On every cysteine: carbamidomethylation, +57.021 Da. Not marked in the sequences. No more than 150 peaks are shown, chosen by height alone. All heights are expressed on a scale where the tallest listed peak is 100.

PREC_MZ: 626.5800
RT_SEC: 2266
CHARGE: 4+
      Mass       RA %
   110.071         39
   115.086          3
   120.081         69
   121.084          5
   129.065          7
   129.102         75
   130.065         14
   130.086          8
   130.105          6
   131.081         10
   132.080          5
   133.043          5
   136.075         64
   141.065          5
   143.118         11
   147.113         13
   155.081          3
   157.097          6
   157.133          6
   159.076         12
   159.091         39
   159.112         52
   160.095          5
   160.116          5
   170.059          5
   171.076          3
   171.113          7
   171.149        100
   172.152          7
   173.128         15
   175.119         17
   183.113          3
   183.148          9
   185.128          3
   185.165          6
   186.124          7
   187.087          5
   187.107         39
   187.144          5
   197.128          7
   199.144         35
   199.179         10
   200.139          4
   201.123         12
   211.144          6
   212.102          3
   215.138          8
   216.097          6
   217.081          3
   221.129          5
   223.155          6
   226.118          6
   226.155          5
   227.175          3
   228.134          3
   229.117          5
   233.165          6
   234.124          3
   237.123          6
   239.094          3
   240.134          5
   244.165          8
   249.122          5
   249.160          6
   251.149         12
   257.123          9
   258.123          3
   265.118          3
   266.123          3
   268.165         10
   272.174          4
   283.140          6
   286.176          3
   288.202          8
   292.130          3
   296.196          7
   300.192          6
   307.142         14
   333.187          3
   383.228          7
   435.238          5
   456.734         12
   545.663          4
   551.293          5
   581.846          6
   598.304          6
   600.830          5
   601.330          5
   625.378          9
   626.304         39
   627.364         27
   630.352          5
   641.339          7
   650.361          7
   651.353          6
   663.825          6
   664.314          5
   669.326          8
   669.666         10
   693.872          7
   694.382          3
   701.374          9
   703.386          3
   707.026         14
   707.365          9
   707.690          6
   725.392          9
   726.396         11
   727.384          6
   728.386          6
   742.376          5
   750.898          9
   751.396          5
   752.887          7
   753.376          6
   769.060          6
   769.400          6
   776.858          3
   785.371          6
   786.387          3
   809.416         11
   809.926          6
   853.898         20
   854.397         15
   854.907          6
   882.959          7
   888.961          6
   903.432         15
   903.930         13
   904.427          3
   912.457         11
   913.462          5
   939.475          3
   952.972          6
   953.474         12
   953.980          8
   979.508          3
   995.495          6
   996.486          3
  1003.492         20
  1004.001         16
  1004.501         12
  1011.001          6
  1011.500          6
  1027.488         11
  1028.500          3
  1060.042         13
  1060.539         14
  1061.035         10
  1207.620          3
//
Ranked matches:
1. VVSVLTVVHQDWLN(deam)GKEYKCK (98%)
Calculated monoisotopic mass: 2502.2941 Da
Backbone bonds with an ion: 15 of 20
From protein: Immunoglobulin heavy constant gamma 2 (IGHG2, P01859)
Residues: 181-201
Annotated peaks: immonium H 110.071, y1-H2O 129.102, y1-NH3 130.086, y1-H2O isotope 130.105, immonium C(cam) 133.043, immonium Y 136.075, y1 147.113, immonium W 159.091, immonium W isotope 160.095, a2 171.149, a2 isotope 172.152, b2 199.144, b3-H2O 268.165, b3 286.176, int(SVL) 300.192, y2 307.142, y3 435.238, y7^2 456.734, y4 598.304, y10^2 663.825, y16^3 669.326, y16^3 isotope 669.666, y17^3 707.026, y17^3 isotope 707.365, y19^3 769.060, y19^3 isotope 769.400, y12-NH3^2 776.858, y12^2 785.371, y13^2 853.898, y13^2 isotope 854.397, y14^2 903.432, y14^2 isotope 903.930, y14^2 2nd isotope 904.427, y7 912.457, y7 isotope 913.462, y15^2 952.972, y15^2 isotope 953.474, y15^2 2nd isotope 953.980, y16^2 1003.492, y16^2 isotope 1004.001, y16^2 2nd isotope 1004.501, y8 1027.488, y8 isotope 1028.500, y17^2 1060.042, y17^2 isotope 1060.539, y17^2 2nd isotope 1061.035

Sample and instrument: The specimen is from Homo sapiens. Experimental condition: material: urine; clinical group: healthy; extract: protein fraction (ultrafiltration retentate, digested); fraction: fraction 7-9; method: LC-MS/MS, Q Exactive. Peptide fragmentation: HCD.